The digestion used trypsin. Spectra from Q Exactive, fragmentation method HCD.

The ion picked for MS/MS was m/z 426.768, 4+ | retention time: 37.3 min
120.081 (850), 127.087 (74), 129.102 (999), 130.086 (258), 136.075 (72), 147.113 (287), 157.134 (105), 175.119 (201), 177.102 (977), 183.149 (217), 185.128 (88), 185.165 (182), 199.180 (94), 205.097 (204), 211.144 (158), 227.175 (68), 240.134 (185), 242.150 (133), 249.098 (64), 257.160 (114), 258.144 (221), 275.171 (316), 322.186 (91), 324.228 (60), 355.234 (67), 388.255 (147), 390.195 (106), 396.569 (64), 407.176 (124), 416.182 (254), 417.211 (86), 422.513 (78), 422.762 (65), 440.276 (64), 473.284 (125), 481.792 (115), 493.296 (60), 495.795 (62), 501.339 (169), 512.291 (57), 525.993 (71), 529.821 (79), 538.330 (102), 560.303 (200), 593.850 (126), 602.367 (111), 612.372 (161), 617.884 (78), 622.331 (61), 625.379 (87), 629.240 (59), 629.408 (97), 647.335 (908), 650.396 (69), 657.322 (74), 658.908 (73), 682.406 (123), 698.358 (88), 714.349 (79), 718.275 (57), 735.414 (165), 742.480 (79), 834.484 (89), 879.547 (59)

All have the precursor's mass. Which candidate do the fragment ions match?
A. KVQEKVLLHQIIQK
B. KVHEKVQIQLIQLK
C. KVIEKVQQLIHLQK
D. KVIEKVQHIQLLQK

Option: D; peptide: KVIEKVQHIQLLQK. A count of matched b and y ions gives 11 for A, 8 for B, 9 for C and 14 for D.

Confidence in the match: confident, 99%
What each peak is: 147.113 (y1), 275.171 (y2), 388.255 (y3), 501.339 (y4), 742.480 (y6), 879.547 (y7), 440.276 (y7^2), 617.884 (y10^2), 682.406 (y11^2), 525.993 (y13^3), 481.792 (b8^2), 538.330 (b9^2), 602.367 (b10^2), 658.908 (b11^2), 129.102 (y1-H2O), 130.086 (y1-NH3), 257.160 (y2-H2O), 258.144 (y2-NH3), 612.372 (y5-NH3), 495.795 (y8-NH3^2), 211.144 (b2-NH3), 324.228 (b3-NH3), 473.284 (b8-NH3^2), 529.821 (b9-NH3^2), 593.850 (b10-NH3^2), 650.396 (b11-NH3^2), 422.513 (prec-NH3^4), 355.234 (int IQL), 422.762 (prec-NH3^4 M+1)